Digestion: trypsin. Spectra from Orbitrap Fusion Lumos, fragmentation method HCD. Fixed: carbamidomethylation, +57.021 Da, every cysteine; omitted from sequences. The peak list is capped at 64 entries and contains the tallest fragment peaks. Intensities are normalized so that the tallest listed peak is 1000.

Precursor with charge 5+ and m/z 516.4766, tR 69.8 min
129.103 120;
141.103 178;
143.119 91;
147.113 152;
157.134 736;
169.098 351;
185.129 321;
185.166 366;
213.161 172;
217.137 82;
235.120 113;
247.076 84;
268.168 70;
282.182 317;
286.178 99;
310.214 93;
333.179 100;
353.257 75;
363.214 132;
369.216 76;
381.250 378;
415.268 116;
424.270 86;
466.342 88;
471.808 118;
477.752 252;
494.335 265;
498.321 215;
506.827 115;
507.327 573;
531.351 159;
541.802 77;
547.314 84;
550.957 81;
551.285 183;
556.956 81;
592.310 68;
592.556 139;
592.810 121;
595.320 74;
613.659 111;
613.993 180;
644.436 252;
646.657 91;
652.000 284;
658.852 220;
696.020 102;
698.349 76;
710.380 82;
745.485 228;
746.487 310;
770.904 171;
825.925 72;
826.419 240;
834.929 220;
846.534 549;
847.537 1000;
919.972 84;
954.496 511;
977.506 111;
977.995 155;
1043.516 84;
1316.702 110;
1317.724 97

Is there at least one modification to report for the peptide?
No modifications to list.

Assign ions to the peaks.
y(1) at 147.113, y(3) at 333.179, y(5) at 547.314, y(6) at 710.380, y(8) at 954.496, y(8)²⁺ at 477.752, y(9)²⁺ at 541.802, y(11) at 1316.702, y(11)²⁺ at 658.852, y(13)²⁺ at 770.904, y(14)²⁺ at 834.929, y(14)³⁺ at 556.956, y(16)³⁺ at 613.659, y(17)²⁺ at 977.506, y(17)³⁺ at 652.000, b(2) at 213.161, b(3) at 310.214, b(4) at 381.250, b(5) at 494.335, y(1)-H2O at 129.103, y(14)-H2O²⁺ at 825.925, y(14)-NH3²⁺ at 826.419, a(2) at 185.166, a(4) at 353.257, a(5) at 466.342, int(LPA) at 282.182, int(PHK) at 363.214, y(16)³⁺+i at 613.993

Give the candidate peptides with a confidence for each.
VLPALMDGIQSHPHKPFYTIGEK
Probability correct: 99%
Alternatives: n/a